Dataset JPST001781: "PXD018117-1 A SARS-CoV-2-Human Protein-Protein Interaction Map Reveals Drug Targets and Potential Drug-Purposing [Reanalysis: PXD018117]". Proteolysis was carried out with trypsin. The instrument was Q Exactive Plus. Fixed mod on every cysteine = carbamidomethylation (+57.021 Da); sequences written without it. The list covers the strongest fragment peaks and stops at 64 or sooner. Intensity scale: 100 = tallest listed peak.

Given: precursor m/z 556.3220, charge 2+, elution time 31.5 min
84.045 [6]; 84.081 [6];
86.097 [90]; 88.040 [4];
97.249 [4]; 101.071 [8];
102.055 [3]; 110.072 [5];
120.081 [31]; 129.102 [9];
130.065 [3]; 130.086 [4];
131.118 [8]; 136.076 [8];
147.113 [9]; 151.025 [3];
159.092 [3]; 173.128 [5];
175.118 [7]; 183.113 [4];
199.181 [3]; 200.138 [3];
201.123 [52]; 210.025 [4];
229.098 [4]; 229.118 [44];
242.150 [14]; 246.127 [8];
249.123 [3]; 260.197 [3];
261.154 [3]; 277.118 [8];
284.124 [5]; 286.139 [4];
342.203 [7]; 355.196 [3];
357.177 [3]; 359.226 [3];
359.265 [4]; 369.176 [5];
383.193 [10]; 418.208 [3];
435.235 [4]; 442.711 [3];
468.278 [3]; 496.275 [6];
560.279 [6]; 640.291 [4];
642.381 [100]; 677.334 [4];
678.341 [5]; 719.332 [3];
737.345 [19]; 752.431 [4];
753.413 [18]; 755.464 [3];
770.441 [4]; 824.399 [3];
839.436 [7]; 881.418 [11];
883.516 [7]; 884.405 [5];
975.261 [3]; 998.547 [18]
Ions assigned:
642.381  y6
86.097  imm(L/I)
201.123  a2
229.118  b2
753.413  y7-NH3
998.547  y9
242.150  LQ internal
383.193  PGEV internal
129.102  y1-H2O
147.113  y1
101.071  imm(Q)
342.203  b3
883.516  y8
84.045  imm(E-H2O)
84.081  imm(K-NH3)
496.275  PGEVI internal
284.124  PGE internal
130.086  y1-NH3
286.139  GEV internal
88.040  imm(D)
752.431  y7-H2O
770.441  y7
359.265  y3
102.055  imm(E)
260.197  y2
357.177  DLQ internal
Match: IDLQPGEVIK, probability 99%
PTMs: none | Bonds covered: 7 of 9 | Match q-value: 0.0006 | Precursor neutral mass: 1110.629 Da | Stretches of unproven order: P5-E7